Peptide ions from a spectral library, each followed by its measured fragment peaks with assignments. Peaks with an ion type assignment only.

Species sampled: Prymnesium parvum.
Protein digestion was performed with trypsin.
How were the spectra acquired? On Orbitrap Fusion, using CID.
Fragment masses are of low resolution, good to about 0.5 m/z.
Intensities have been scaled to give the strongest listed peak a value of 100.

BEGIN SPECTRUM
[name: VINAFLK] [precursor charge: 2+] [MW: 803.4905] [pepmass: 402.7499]
Ion m/z    INTENSITY  Annotation
147.18     2          y1
185.18     39         a2
213.13     29         b2
327.17     4          b3
393.70     7          parent-H2O^2
478.30     7          y4
545.37     1          b5
592.39     100        y5
705.48     7          y6
END SPECTRUM
Confidence: 98%